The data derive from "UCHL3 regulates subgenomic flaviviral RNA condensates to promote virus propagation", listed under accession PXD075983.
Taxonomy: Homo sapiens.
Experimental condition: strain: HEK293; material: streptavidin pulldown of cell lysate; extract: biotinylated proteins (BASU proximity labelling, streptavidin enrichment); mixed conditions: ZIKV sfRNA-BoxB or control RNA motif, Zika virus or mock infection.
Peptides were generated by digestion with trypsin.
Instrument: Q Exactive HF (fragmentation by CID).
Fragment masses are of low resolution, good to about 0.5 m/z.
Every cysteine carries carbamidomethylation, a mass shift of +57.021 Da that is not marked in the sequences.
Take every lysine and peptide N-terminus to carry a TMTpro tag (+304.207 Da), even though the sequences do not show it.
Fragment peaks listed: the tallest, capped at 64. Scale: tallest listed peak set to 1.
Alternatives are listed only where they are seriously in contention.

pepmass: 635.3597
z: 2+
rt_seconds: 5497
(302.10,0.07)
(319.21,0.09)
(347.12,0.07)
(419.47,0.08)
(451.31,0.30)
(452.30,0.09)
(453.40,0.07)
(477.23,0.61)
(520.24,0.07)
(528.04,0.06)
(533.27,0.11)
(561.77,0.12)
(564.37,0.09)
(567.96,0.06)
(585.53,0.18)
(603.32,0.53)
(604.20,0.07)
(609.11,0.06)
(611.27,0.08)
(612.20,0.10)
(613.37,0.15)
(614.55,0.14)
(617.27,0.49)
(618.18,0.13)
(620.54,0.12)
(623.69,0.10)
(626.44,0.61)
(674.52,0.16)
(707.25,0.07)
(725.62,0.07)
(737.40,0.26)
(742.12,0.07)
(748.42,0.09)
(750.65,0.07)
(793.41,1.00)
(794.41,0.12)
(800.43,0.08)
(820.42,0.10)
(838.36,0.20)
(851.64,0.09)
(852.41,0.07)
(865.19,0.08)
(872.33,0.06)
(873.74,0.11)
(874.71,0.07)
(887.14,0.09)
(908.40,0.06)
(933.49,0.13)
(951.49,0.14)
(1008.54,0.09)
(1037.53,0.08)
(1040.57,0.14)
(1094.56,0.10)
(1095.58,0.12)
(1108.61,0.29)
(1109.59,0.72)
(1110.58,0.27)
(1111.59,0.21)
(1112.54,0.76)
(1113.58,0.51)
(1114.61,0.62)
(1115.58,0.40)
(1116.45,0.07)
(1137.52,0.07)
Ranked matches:
1) GDFITIGSR (firm, 99%)
Calculated monoisotopic mass: 1268.7049 Da | Error: -0.1 ppm | Matched intensity: 30% | Bond coverage: 7 of 8 | Organism: Homo sapiens | Neutral mass: 1268.705 Da | Order not fixed by the main ion series: F3-I4
Ion assignments: 793.41 y7, 626.44 precursor-H2O++, 477.23 b2, 737.40 b4, 838.36 b5, 951.49 b6, 933.49 b6-H2O, 1095.58 b8, 794.41 y7 iso1, 533.27 y5, 820.42 b5-H2O, 1008.54 b7, 319.21 y3, 302.10 y3-NH3, 908.40 y8